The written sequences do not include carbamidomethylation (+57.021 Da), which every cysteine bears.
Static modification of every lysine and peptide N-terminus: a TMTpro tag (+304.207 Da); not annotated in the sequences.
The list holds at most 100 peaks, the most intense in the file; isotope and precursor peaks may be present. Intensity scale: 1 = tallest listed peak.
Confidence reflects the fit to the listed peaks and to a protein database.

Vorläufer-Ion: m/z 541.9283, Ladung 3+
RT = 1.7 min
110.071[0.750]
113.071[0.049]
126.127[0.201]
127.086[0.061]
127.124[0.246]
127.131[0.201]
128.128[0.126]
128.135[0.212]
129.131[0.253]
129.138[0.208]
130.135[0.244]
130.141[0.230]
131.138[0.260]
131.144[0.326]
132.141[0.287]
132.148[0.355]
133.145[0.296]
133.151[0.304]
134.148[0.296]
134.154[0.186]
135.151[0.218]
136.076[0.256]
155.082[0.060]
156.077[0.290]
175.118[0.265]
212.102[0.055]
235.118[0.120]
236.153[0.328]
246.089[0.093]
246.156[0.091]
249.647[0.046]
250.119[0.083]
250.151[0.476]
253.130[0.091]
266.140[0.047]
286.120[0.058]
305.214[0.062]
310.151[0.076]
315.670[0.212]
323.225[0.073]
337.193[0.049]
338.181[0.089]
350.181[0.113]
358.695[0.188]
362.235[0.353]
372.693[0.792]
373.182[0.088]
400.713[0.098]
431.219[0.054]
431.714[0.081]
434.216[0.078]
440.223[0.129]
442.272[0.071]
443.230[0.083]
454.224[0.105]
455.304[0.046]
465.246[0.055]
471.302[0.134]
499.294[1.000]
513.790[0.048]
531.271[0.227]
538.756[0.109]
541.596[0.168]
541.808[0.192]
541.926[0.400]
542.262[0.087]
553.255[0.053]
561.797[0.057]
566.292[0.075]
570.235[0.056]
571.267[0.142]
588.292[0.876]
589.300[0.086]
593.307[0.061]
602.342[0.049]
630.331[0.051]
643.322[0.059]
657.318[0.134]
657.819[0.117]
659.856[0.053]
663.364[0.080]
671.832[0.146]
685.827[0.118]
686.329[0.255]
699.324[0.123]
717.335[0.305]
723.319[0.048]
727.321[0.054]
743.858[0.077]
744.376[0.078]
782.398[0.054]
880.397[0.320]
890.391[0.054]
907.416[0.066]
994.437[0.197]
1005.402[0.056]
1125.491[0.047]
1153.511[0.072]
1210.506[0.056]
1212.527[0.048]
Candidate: GHMNYEGPGMAR [99%]
Modified residues: only the fixed ones
Chemical formula: C62[13C]7H107N19[15N]2O20S2
Monoisotopic mass: 1622.7618 Da
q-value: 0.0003
Protein match: Serine/threonine-protein kinase WNK1 (WNK1, Q9H4A3)
Protein positions: 2272-2283
Organism: Homo sapiens
Precursor neutral mass: 1622.763 Da
Residues the ladder does not order: G9-M10
Marked peaks:
110.07: imm(H)
126.13: tag reporter
127.09: int. GP-CO
127.12: tag reporter
127.13: tag reporter
128.13: tag reporter
128.14: tag reporter
129.13: tag reporter
129.14: tag reporter
130.14: tag reporter
130.14: tag reporter
131.14: tag reporter
131.14: tag reporter
132.14: tag reporter
132.15: tag reporter
133.15: tag reporter
133.15: tag reporter
134.15: tag reporter
134.15: tag reporter
135.15: tag reporter
136.08: imm(Y)
155.08: int. GP
175.12: y(1)
212.10: int. GPG
246.09: int. MN
246.16: y(2)
250.15: b(2)++
266.14: y(5)++
286.12: int. PGM
305.21: intact tag
315.67: b(3)++
362.24: b(1)
372.69: b(4)++
434.22: y(4)
454.22: b(5)++
471.30: a(2)
499.29: b(2)
531.27: y(5)
541.93: parent+++
542.26: parent+++ 13C
571.27: y(6)-NH3
588.29: y(6)
589.30: y(6) 13C
602.34: a(3)
630.33: b(3)
699.32: y(7)-H2O
717.34: y(7)
744.38: b(4)
880.40: y(8)
994.44: y(9)
1125.49: y(10)

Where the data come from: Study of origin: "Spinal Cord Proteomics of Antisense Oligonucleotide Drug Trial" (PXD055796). This sample is of Homo sapiens origin. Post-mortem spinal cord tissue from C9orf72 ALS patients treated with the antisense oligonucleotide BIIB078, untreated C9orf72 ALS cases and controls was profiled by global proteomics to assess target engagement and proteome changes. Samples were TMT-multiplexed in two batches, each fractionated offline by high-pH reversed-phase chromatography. Proteolysis was carried out with trypsin. Setup: Orbitrap Astral, HCD.